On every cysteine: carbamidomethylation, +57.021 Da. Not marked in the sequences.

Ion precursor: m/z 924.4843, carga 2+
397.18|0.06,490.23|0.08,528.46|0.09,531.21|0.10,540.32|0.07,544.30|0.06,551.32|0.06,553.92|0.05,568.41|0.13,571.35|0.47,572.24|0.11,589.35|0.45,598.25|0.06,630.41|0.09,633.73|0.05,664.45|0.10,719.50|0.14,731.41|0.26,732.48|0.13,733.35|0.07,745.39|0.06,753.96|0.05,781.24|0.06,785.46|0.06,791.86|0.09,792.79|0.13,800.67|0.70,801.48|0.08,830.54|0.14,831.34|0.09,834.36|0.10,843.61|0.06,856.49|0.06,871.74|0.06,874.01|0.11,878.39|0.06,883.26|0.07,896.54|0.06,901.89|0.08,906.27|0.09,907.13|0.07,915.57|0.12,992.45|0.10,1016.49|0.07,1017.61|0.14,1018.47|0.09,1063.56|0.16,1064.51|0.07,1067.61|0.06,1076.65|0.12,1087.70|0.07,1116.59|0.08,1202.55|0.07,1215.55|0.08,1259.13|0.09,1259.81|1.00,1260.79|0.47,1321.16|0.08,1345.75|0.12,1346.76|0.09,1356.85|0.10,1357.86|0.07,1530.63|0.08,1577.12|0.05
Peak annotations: y5 531.21 | y6 +V 630.41 | y7 +T 731.41 | y8 +F 878.39 | y9 +N 992.45 | y10 +A 1063.56 | y12 +PV 1259.81 | y16 2+ 800.67 | b5 490.23 | b6 +V 589.35 | b8 +PV 785.46 | b9 +A 856.49 | b6-H2O 571.35 | prec-H2O 2+ 915.57 | b6-H2O M+1 572.24 | y7 M+1 732.48 | y10 M+1 1064.51 | y12 M+1 1260.79
Ranking:
- FTPSGVPVANFTVASTPR (prob. 0.99)
Error: -2.0 ppm
Bonds covered: 9 of 17
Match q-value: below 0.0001
Observed mass: 1846.954 Da
Residues whose order the peaks leave open: F1-T2, P3-G5, P7-V8, A14-R18

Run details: The sample is from Cutibacterium granulosum DSM 20700. Proteolysis: trypsin. Tandem mass spectra were obtained on Orbitrap Fusion Lumos by means of CID fragmentation. MS2 resolution: low (0.5 m/z tolerance).